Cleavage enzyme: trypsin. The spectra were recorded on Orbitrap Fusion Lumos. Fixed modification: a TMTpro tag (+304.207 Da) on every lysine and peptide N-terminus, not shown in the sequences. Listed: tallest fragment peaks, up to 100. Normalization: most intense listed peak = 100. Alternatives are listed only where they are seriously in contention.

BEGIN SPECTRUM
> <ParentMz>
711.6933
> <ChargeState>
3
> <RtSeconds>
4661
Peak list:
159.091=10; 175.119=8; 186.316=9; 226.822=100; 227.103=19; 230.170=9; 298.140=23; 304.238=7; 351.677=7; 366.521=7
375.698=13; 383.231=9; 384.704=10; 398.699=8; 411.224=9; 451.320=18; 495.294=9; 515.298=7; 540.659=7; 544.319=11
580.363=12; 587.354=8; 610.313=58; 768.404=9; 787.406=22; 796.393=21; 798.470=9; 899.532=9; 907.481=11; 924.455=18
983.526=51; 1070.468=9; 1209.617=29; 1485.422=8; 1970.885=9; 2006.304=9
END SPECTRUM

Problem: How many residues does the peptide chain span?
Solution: The peptide is 15 residues long.

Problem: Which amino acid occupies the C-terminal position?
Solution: Arginine, i.e. R.

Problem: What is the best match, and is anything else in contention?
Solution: W(+3.99)DWQPEPVNEALNAR
Est. probability: 90%

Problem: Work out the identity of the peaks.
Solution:
y1	175.12
y5	544.32
y7	787.41
y9	983.53
y11	1209.62
b1	495.29
b2	610.31
b3	796.39
b4	924.46
a3	768.40
int. PE	227.10
immonium W	159.09

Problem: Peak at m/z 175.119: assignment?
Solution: The peak at m/z 175.119 comes from y1, that is, the last residue (R), charge 1+.

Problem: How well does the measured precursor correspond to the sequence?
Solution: m/z calculated: 711.6943. Resulting error: -1.4 ppm.

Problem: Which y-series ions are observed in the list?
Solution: y1, y5, y7, y9 and y11.

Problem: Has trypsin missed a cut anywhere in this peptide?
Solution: Zero.